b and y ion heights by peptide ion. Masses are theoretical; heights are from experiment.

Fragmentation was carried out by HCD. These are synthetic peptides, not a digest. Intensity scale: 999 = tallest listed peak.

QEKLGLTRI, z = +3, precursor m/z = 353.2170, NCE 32
389.251|999 y3+
559.356|599 y5+
502.335|200 y4+
672.440|160 y6+
288.203|90 y2+
132.102|10 y1+
258.108|10 b2+
386.203|10 b3+
400.771|10 y7++

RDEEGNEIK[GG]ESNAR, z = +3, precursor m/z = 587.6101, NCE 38
576.274|999 y5+
830.328|999 b7+
818.411|879 y6+
701.285|599 b6+
447.231|519 y4+
587.242|260 b5+
943.412|210 b8+
530.221|170 b4+
931.496|130 y7+
175.119|110 y1+
401.178|100 b3+
360.199|80 y3+
409.709|80 y6++
272.135|70 b2+
246.156|50 y2+
415.667|30 b7++
466.251|30 y7++
1060.538|20 y8+

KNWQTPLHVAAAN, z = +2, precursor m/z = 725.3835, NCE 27
623.838|999 b11++
588.320|909 b10++
659.357|849 b12++
503.267|769 b8++
552.801|679 b9++
792.436|230 y8+
868.468|200 b7+
1005.526|170 b8+
658.331|150 b5+
893.484|140 y9+
1104.595|140 b9+
582.299|120 y6+
1207.622|110 y11+
133.061|100 y1+
243.145|80 b2+
346.172|80 y4+
204.098|70 y2+
1321.665|70 y12+
445.241|60 y5+
429.224|50 b3+
1175.632|50 b10+
557.283|40 b4+
1021.543|40 y10+

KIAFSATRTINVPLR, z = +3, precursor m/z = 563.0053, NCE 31
723.415|999 y13++
779.957|440 y14++
687.896|190 y12++
614.362|120 y11++
175.119|50 y1+
242.186|40 b2+
570.846|30 y10++
313.223|20 b3+
385.256|20 y3+
535.327|10 y9++
598.367|10 y5+
651.880|10 b12++

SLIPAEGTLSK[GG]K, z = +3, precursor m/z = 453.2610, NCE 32
201.123|999 b2+
522.788|749 y9++
476.283|669 y3+
947.516|539 y8+
747.436|460 y6+
876.479|460 y7+
589.367|340 y4+
389.251|260 y2+
147.113|170 y1+
690.414|140 y5+
314.207|110 b3+
1044.568|110 y9+
579.330|70 y10++

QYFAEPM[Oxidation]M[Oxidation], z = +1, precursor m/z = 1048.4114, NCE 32
410.141|999 y3+
313.089|180 y2+
439.198|60 b3+
292.129|50 b2+
166.053|30 y1+
510.235|20 b4+
639.277|20 b5+
539.184|10 y4+

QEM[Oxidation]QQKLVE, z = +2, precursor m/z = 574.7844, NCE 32
148.060|999 y1+
247.129|863 y2+
405.144|333 b3+
661.261|296 b5+
258.108|284 b2+
533.202|247 b4+
902.440|234 b7+
488.308|210 y4+
744.425|210 y6+

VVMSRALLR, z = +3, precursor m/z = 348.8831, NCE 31
423.753|999 y7++
473.287|739 y8++
175.119|190 y1+
358.232|90 y6++
472.324|80 y4+
199.144|40 b2+
288.203|20 y2+
401.287|20 y3+

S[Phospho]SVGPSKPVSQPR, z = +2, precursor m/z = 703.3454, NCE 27
526.796|999 y10++
683.383|859 y6+
619.846|330 y12++
498.285|280 y9++
576.330|220 y11++
1052.585|180 y10+
995.563|150 y9+
272.172|100 y2+
811.478|80 y7+
487.262|70 y4+
354.106|60 b3+
400.230|30 y3+
411.128|30 b4+
898.510|30 y8+
1134.519|30 b11+
406.243|20 y7++
586.331|20 y5+
723.307|20 b7+
919.428|10 b9+

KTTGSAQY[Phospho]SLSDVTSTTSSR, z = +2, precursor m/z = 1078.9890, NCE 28
1040.485|999 y10+
1240.602|949 y12+
838.427|859 y8+
739.358|839 y7+
638.310|789 y6+
450.231|589 y4+
953.453|589 y9+
1153.570|589 y11+
1014.942|549 y19++
1319.552|509 b12+
1418.620|480 b13+
1483.631|440 y13+
546.288|260 b6+
551.278|260 y5+
674.347|240 b7+
917.376|230 b8+
1519.668|220 b14+
475.251|200 b5+
1826.780|160 y17+